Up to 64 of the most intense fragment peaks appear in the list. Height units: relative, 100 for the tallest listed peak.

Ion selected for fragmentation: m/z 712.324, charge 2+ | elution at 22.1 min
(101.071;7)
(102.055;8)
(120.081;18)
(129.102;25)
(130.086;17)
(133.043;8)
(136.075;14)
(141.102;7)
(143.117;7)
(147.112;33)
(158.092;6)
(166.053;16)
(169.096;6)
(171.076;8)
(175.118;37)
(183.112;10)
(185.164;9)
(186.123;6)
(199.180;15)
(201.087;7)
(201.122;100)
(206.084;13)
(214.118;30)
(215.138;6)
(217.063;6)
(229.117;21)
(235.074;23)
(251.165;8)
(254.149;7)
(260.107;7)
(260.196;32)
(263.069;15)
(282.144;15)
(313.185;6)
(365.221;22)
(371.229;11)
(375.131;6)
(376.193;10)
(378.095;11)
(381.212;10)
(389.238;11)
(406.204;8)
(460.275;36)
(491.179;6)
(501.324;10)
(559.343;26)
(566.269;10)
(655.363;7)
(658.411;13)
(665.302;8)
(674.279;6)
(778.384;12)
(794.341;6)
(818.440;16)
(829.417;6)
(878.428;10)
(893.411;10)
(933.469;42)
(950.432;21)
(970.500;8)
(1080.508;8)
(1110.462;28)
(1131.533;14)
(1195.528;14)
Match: DLN[+0.9840]M[+15.9949]DC[+57.0215]VVAEIK
Match probability: 99%
Formula: C58H98N14O23S2
Intensity explained: 53%
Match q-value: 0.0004
Order not shown by the fragments: D1-L2
Labelled peaks: 102.055 -> Imm-E | 129.102 -> y1-H2O | 130.086 -> y1-NH3 | 133.043 -> Imm-C(cam) | 147.112 -> y1 | 201.087 -> internal AE | 201.122 -> a2 | 229.117 -> b2 | 235.074 -> internal N[+0.9840]M[+15.9949]-CO | 260.107 -> internal C[+57.0215]V | 260.196 -> y2 | 263.069 -> internal N[+0.9840]M[+15.9949] | 371.229 -> y3-H2O | 375.131 -> internal DC[+57.0215]V | 378.095 -> internal N[+0.9840]M[+15.9949]D | 389.238 -> y3 | 460.275 -> y4 | 491.179 -> b4 | 559.343 -> y5 | 658.411 -> y6 | 818.440 -> y7 | 933.469 -> y8 | 1080.508 -> y9 | 1131.533 -> y10-CH4SO | 1195.528 -> y10

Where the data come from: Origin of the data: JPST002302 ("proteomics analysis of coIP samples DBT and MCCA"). The origin of the sample is Mus musculus. Sample details: genotype: wild type; treatment: anti-MCCA antibody pull-down. Digested with trypsin. For these measurements the instrument was Q Exactive and fragmentation was done by HCD.